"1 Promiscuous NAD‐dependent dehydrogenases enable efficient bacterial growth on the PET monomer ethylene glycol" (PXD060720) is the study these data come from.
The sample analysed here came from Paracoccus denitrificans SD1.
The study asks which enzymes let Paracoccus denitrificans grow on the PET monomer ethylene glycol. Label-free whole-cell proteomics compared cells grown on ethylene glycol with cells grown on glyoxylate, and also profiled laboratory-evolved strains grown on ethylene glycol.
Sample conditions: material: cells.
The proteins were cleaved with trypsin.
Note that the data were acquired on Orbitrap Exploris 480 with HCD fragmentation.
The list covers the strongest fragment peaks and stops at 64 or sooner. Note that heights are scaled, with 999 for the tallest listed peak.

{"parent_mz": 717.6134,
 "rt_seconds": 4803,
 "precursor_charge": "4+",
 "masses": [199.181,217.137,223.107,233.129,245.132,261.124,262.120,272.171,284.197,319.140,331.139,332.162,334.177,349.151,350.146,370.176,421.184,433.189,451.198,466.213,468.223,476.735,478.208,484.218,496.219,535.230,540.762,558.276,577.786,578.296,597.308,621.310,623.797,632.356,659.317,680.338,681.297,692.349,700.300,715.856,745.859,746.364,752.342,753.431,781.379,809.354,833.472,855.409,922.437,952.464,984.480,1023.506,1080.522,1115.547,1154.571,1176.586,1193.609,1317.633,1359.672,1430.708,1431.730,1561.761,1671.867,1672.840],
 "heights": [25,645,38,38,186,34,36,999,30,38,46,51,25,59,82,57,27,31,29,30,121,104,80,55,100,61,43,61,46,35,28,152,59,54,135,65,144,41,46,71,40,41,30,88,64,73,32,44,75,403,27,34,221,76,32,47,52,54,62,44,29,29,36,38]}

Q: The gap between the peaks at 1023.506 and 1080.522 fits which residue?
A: With a residue mass of 57.021, glycine (G) matches the gap of 57.016.

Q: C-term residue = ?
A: It is arginine (R).

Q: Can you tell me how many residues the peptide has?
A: 26 residues long.

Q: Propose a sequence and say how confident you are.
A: MIYGLVRPDEGQMALLGAPYAPHDPR (confidence 0.99)

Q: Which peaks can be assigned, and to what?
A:
y2 272.171
a2 217.137
y8 952.464
y10 1080.522
b2 245.132
y5 621.310
internal-PYAPHD 681.297
y8-NH3 2+ 468.223
y8 2+ 476.735
internal-PHD 350.146
b21-NH3 2+ 1115.547
b12 2+ 680.338
b14 2+ 781.379
b12 1359.672
y3-NH3 370.176
y11 1193.609
internal-APY 332.162
y11-NH3 1176.586
y7 855.409
y10 2+ 540.762
y14-NH3 2+ 746.364
y6 692.349
b13 2+ 745.859
internal-PY-CO 233.129
b5 578.296
internal-PY 261.124
y9 1023.506
b7 833.472
internal-LLG 284.197
b14 1561.761
y11 2+ 597.308
internal-APHD 421.184
internal-IYG 334.177